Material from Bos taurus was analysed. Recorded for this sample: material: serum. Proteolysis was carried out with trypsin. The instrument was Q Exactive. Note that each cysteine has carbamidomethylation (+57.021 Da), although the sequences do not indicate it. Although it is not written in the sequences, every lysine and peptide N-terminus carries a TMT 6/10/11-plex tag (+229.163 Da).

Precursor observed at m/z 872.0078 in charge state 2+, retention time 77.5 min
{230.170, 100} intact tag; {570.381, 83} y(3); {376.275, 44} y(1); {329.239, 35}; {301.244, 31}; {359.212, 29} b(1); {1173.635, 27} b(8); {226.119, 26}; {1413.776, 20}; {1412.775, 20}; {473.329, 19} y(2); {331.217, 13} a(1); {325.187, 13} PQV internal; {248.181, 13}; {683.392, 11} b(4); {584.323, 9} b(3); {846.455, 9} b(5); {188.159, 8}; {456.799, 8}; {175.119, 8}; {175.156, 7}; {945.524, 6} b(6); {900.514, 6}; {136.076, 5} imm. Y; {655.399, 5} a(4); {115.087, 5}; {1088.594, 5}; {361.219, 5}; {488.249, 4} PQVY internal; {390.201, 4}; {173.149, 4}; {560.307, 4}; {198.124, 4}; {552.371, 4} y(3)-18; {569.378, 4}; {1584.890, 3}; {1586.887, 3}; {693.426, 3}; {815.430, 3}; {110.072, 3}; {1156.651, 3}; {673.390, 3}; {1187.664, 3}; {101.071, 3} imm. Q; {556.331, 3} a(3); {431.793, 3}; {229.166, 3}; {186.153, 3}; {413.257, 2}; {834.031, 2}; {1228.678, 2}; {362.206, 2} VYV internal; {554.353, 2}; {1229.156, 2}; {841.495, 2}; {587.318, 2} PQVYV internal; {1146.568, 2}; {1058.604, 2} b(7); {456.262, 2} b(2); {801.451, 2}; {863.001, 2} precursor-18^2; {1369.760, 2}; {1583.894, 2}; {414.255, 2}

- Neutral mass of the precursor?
  Subtract 1.00728 from the m/z and multiply the result by 2: 1742.001 Da.

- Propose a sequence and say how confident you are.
    EPQVYVLDPPK | confident
Another precursor seems to contribute: VPQVSTPTLVEVSR (2+), giving y(1) at 175.119; y(3) at 361.219; b(3) at 554.353; b(6) at 841.495; y(8) at 900.514; y(10) at 1088.594; y(11) at 1187.664; y(13) at 1412.775